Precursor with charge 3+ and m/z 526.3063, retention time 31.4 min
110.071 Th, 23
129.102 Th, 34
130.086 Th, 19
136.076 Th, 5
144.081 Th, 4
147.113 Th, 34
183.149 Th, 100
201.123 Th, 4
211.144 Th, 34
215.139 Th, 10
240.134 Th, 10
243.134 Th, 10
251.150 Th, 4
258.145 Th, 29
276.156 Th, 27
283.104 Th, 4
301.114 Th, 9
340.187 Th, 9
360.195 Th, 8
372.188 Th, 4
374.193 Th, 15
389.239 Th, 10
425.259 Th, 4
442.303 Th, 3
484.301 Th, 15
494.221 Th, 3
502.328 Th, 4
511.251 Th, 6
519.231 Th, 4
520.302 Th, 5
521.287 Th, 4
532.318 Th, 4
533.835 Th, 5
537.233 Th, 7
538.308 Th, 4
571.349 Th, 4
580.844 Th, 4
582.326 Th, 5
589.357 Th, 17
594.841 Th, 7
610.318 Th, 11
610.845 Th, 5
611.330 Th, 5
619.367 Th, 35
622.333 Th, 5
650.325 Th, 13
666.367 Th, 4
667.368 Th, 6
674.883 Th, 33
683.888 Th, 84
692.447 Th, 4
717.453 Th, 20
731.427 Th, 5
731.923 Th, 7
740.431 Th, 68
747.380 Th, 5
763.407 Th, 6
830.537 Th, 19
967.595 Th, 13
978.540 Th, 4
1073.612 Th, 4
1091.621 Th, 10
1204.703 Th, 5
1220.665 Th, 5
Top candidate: PLEGNVHLKSLIEK
Match confidence: high
Modifications: none; Elemental formula: C71H121N19O21; Calculated mass: 1575.8984 Da; Precursor error: -0.9 ppm; Cleavages seen: 12 of 13; Measured neutral mass: 1575.897 Da; Residues the ladder does not order: G4-N5
Identified fragments: 147.113 -> y1 +K | 276.156 -> y2 +E | 389.239 -> y3 +I | 502.328 -> y4 +L | 589.357 -> y5 +S | 717.453 -> y6 +K | 830.537 -> y7 +L | 967.595 -> y8 +H | 484.301 -> y8^2 | 533.835 -> y9^2 +V | 619.367 -> y11^2 +GN | 683.888 -> y12^2 +E | 740.431 -> y13^2 +L | 211.144 -> b2 +PL | 340.187 -> b3 +E | 511.251 -> b5 +GN | 610.318 -> b6 +V | 747.380 -> b7 +H | 374.193 -> b7^2 | 594.841 -> b11^2 | 129.102 -> y1-H2O | 130.086 -> y1-NH3 | 258.145 -> y2-H2O | 571.349 -> y5-H2O | 674.883 -> y12-H2O^2 | 731.427 -> y13-H2O^2 | 731.923 -> y13-NH3^2 | 494.221 -> b5-NH3 | 183.149 -> a2 | 582.326 -> a6 | 520.302 -> precursor-H2O^3 | 201.123 -> internal SL | 215.139 -> internal LE-CO | 243.134 -> internal LE | 251.150 -> internal HL | 283.104 -> internal EGN-H2O | 301.114 -> internal EGN | 442.303 -> internal LKSL | 110.071 -> imm. H

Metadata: Sample details: run type: standard. MS/MS fragmentation: HCD. These are synthetic peptides, not a digest.